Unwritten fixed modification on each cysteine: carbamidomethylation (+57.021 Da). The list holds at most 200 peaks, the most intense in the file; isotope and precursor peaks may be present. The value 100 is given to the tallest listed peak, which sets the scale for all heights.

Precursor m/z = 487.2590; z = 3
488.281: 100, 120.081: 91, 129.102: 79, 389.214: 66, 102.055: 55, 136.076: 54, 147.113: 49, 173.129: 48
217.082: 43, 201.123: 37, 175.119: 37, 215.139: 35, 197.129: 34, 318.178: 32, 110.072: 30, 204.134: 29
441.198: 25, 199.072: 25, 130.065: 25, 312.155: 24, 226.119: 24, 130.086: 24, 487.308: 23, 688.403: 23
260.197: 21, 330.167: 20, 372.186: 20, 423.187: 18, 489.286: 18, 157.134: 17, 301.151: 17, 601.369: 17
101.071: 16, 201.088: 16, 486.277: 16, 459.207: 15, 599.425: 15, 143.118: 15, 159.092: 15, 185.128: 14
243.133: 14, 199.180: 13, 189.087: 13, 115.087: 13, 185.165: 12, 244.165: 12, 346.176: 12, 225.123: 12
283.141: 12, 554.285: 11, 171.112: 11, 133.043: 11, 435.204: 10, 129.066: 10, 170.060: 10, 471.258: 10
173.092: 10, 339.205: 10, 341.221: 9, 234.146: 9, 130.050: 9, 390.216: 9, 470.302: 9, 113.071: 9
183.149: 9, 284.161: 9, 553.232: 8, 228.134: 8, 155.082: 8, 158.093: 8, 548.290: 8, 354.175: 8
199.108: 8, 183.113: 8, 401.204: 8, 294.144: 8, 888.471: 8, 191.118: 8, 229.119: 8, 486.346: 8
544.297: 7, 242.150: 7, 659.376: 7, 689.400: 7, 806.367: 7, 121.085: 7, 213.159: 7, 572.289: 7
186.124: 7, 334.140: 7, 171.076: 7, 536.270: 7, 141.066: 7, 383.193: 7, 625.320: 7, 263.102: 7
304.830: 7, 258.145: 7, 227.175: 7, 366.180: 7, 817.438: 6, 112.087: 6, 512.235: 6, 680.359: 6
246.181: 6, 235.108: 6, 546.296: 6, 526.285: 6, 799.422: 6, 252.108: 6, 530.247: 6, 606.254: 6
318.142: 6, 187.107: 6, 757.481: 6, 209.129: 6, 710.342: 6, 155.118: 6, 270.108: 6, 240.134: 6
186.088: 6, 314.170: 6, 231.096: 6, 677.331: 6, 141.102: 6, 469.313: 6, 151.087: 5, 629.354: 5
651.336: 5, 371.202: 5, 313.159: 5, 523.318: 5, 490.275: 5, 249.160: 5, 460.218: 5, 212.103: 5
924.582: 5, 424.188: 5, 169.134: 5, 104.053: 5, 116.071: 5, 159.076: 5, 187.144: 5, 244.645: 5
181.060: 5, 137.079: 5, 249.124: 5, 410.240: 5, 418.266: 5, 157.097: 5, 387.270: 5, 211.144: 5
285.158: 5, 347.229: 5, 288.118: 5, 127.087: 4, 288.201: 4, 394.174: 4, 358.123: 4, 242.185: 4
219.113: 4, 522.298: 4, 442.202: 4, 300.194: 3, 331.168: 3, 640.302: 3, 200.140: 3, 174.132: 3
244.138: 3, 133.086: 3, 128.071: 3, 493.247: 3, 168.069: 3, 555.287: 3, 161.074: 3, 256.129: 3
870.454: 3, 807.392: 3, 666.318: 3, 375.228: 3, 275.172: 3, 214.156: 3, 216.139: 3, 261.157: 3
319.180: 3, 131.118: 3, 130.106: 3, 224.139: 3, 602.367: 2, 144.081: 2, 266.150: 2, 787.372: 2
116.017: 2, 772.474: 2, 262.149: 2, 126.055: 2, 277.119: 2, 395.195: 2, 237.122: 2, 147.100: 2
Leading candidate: ELSEIAQ(deam)SIVANGK
Chance of being right: 99%
Mods: deamidation on Q7
Monoisotopic mass: 1458.7566 Da
Mass error: -1.0 ppm
Intensity explained: 32%
Cleavages seen: 12 of 13
Protein match: Fructose-bisphosphate aldolase B (ALDOB, P05062)
Protein's organism: Homo sapiens
Neutral mass: 1458.755 Da
Order not fixed by the main ion series: E1-L2
Annotated peaks:
m/z 129.10: y1-H2O+
m/z 389.21: y4+
m/z 102.06: a1+
m/z 147.11: y1+
m/z 215.14: a2+
m/z 318.18: y3+
m/z 204.13: y2+
m/z 441.20: b4-H2O+
m/z 312.16: b3-H2O+
m/z 130.09: y1-NH3+
m/z 688.40: y7+
m/z 330.17: b3+
m/z 372.19: y4-NH3+
m/z 301.15: y3-NH3+
m/z 601.37: y6+
m/z 459.21: b4+
m/z 243.13: b2+
m/z 225.12: b2-H2O+
m/z 554.29: b5-H2O+
m/z 471.26: y5-NH3+
m/z 390.22: y4+ M+1
m/z 401.20: internal SEIA
m/z 888.47: y9+
m/z 544.30: a5+
m/z 689.40: y7+ M+1
m/z 572.29: b5+
m/z 186.12: y2-H2O+
m/z 625.32: b6-H2O+
m/z 817.44: y8+
m/z 799.42: y8-H2O+
m/z 187.11: y2-NH3+
m/z 270.11: internal AQ(deam)S-H2O
m/z 314.17: internal EIA
m/z 371.20: y4-H2O+
m/z 313.16: b3-H2O+ M+1
m/z 244.65: y5++
m/z 288.12: internal AQ(deam)S
m/z 442.20: b4-H2O+ M+1
m/z 331.17: b3+ M+1
m/z 244.14: b2+ M+1
m/z 555.29: b5-H2O+ M+1
m/z 870.45: y9-H2O+
m/z 319.18: y3+ M+1
m/z 602.37: y6+ M+1

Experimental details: Species: Homo sapiens. Experimental condition: material: liver tissue; method: LC-MS/MS, Q Exactive HF. Digest: trypsin. Ions fragmented via HCD.